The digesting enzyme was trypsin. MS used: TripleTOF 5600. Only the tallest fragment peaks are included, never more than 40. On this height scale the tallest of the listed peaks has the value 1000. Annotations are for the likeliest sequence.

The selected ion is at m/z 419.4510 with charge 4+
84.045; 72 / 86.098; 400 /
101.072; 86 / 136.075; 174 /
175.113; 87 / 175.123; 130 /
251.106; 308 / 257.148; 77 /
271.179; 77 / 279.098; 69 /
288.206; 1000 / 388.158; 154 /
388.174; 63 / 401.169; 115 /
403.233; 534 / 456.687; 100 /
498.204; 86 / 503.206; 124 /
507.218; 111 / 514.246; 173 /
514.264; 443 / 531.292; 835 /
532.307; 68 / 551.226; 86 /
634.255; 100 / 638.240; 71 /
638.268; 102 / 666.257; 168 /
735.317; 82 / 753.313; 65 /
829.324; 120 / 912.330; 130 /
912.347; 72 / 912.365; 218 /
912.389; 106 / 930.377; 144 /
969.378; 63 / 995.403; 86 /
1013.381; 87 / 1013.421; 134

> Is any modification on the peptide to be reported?
Negative.

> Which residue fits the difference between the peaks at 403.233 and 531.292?
Subtraction gives 128.059, which matches the residue mass of glutamine (Q) (128.059).

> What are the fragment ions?
y1 = 175.123, y2 = 288.206, y3 = 403.233, y4 = 531.292, b2 = 279.098, b5 = 666.257, b6 = 829.324, b7 = 930.377, y2-NH3 = 271.179, y4-NH3 = 514.264, y4-H2O^2 = 257.148, b7-H2O = 912.347, b7-H2O^2 = 456.687, b8-H2O = 1013.421, a2 = 251.106, internal YSHY = 551.226, imm. Q-NH3 = 84.045, imm. L/I = 86.098, imm. Q = 101.072, imm. Y = 136.075

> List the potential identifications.
1. DYSHYYTTIQDLR: 0.99

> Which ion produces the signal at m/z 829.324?
m/z 829.324 is due to b6, that is, the first 6 residues (DYSHYY), charge 1+.

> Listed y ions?
y1, y2, y3 and y4.

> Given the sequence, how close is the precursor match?
+3.8 ppm, based on a calculated m/z of 419.4494.